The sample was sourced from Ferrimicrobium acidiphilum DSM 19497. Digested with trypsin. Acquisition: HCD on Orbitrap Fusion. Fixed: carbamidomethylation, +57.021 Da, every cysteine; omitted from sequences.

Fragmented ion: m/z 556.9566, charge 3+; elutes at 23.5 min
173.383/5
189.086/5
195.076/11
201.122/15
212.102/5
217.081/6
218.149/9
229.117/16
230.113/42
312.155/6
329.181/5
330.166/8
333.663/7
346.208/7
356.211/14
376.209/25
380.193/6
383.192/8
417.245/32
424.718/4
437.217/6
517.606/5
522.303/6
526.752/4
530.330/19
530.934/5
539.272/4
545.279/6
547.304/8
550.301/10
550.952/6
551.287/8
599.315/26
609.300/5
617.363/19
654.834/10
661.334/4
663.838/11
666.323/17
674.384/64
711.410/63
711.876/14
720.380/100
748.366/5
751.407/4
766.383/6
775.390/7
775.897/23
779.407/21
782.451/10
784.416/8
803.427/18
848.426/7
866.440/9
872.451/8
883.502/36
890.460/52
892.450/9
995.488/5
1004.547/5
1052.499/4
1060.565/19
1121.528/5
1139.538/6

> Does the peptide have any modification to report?
Yes, it bears deamidation on Q4.

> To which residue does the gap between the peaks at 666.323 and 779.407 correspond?
The two peaks differ by 113.084; this matches leucine or isoleucine (L/I), residue mass 113.084.

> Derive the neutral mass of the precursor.
1667.848 Da, the result of (m/z minus 1.00728) times 3.

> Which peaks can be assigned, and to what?
720.380: y14++
674.384: y7
890.460: y9
230.113: b2
417.245: y4
599.315: y12++
775.897: y15-NH3++
779.407: b7
530.330: y5
1060.565: y11
617.363: y6
803.427: y8
666.323: b6
201.122: y2-NH3
663.838: y13++
654.834: y13-H2O++
218.149: y2
866.440: b8
784.416: y15++
551.287: parent-NH3+++
330.166: int. ISE
872.451: y9-H2O
848.426: b8-H2O
346.208: y3
333.663: b6++
217.081: int. SE
312.155: int. ISE-H2O
380.193: int. IQ(deam)H
437.217: y9-NH3++
550.952: parent-H2O+++
1139.538: b11
329.181: y3-NH3
609.300: b5
995.488: b9
212.102: b2-H2O
1121.528: b11-H2O
189.086: int. SE-CO
1052.499: b10
526.752: b10++
424.718: b8-H2O++
751.407: a7

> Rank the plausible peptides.
TQIQ(deam)HGISEGSLAQAK (prob. 0.99)

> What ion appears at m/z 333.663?
mz=333.663; ion=b6++; description=the first 6 residues (TQIQHG), charge 2+